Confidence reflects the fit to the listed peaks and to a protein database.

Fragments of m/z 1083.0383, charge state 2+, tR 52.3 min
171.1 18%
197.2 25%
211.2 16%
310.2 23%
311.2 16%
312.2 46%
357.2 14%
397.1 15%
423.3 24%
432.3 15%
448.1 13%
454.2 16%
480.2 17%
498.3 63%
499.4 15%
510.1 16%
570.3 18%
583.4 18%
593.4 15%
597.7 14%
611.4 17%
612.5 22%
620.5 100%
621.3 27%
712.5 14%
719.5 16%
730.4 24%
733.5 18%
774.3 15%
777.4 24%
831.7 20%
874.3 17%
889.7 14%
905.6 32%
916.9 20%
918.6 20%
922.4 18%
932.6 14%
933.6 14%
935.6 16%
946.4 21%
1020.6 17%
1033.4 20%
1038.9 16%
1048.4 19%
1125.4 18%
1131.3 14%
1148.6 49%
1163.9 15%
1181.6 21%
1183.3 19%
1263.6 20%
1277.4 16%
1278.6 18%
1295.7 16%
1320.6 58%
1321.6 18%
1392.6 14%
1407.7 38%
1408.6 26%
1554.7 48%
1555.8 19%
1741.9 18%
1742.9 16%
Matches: {"TPIWIFSGDQDSVVPFGGSR": "very high, 99%"}
Formula: C99H145N25O30
Calculated mass: 2164.0589 Da
Cleavages seen: 11 of 19
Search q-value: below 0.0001
Neutral mass: 2164.062 Da
Order taken from the database: T1-I3, S12-V13, P15-R20
Assignments:
171.1 a2
312.2 b3
480.2 b4-H2O
498.3 b4
499.4 b4 13C
583.4 a5
593.4 b5-H2O
611.4 b5
620.5 y6
621.3 y6 13C
719.5 y7
730.4 a6
905.6 y9
918.6 y17-H2O 2+
1020.6 y10
1148.6 y11
1263.6 y12
1320.6 y13
1321.6 y13 13C
1407.7 y14
1408.6 y14 13C
1554.7 y15
1555.8 y15 13C

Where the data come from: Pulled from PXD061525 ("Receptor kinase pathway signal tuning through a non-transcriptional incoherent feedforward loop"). Organism of origin: Arabidopsis thaliana. The sample: treatment: CLE45 peptide; material: roots; dose: 20 nM; time: 3 h treatment; extract: anti-GFP immunoprecipitate, gel lane 15-250 kDa. The proteins underwent trypsin digestion. The data come from Orbitrap Fusion. Fragment masses are of low resolution, good to about 0.5 m/z.